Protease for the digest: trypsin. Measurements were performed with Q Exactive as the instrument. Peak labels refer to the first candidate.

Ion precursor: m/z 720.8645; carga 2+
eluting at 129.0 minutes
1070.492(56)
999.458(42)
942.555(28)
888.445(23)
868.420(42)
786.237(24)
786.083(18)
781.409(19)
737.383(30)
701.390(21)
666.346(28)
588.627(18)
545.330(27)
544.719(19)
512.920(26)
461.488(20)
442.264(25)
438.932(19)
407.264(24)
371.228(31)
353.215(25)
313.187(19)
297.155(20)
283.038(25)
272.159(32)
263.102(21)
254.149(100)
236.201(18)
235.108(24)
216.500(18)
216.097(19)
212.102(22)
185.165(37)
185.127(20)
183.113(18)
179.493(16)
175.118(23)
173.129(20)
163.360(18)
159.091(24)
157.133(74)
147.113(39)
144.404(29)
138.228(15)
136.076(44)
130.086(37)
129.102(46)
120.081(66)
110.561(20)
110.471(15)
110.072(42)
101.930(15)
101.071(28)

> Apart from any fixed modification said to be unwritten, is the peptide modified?
The answer is no.

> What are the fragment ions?
147.113	y1
407.264	y3
666.346	y6
737.383	y7
868.420	y8
999.458	y9
1070.492	y10
272.159	b3
371.228	b4
442.264	b5
129.102	y1-H2O
130.086	y1-NH3
254.149	b3-H2O
353.215	b4-H2O
216.097	internal-AGS
120.081	imm. F

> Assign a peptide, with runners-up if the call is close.
1. ASLVAMMAGSDFIK, probability 98%

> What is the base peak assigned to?
The peak at m/z 254.149 comes from b3-H2O, that is, the first 3 residues (ASL), charge 1+ after loss of water.

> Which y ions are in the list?
y1, y3, y6, y7, y8, y9 and y10.